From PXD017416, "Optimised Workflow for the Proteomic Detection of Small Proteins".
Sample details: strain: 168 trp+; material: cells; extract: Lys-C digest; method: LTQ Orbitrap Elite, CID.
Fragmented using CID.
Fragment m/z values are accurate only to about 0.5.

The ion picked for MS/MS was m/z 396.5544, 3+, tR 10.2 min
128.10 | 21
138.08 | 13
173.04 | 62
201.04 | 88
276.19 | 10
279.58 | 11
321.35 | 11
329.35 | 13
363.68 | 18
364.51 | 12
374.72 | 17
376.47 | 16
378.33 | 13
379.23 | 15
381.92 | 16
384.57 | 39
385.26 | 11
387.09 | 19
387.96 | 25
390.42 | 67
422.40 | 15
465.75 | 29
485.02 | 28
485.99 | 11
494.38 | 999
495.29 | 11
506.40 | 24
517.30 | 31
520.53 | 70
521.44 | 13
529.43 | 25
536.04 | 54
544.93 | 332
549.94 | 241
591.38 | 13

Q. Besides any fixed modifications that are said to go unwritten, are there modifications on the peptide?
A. No, there is none to report.

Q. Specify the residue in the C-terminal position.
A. Residue: lysine (K).

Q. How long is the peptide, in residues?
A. 12 amino acid residues.

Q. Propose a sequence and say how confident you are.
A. VTGSGNNGRVVK, 0.99

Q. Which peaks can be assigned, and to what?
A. {"y(9)(2+)": 465.75, "y(10)(2+)": 494.38, "y(11)(2+)": 544.93, "b(2)": 201.04}

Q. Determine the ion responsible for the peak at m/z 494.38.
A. The peak at m/z 494.38 belongs to y(10)(2+), i.e. the last 10 residues (GSGNNGRVVK), charge 2+.

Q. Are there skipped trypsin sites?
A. 1, on the C-terminal side of R9.

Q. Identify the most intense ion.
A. The signal at m/z 494.38 is annotated y(10)(2+): the last 10 residues (GSGNNGRVVK), charge 2+.

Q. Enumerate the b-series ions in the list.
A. b2.